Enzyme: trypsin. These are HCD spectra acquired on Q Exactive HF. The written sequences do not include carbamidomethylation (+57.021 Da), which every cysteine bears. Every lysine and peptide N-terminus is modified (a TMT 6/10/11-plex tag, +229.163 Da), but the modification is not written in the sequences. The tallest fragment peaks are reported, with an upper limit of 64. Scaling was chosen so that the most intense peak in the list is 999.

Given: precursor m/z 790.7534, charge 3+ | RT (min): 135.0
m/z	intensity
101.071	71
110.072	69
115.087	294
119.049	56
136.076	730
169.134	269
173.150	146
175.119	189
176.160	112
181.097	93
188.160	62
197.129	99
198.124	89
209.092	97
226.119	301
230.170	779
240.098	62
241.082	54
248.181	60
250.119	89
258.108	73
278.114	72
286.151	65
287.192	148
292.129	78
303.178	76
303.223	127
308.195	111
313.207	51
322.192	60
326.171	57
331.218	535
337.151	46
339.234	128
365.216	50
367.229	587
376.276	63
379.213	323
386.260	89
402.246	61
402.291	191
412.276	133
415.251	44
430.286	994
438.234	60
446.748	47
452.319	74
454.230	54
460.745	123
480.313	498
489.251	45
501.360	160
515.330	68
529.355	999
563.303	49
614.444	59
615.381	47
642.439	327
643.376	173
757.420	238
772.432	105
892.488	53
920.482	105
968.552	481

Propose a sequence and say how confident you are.
HLYNYQEPQPVEQLVQR (99%)

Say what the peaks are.
101.071 immonium Q, 110.072 immonium H, 136.076 immonium Y, 175.119 y1, 230.170 intact tag, 286.151 y2-17, 303.178 y2, 322.192 b3^2, 326.171 int(PVE), 339.234 a1, 367.229 b1, 379.213 b4^2, 402.246 y3, 452.319 a2, 454.230 int(QPVE), 460.745 b5^2, 480.313 b2, 515.330 y4, 615.381 a3, 643.376 b3, 757.420 b4, 772.432 y6, 892.488 a5, 920.482 b5, 968.552 y8

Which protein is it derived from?
Proteasome subunit alpha type (EHUX00137_LOCUS9418, A0A6V2NC33), residues 113 to 129.

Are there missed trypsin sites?
There are none.

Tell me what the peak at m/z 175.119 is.
Assignment for m/z 175.119: y1, i.e. the last residue (R), charge 1+.

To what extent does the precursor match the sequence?
Theoretical m/z = 790.7516, thus error = +2.2 ppm.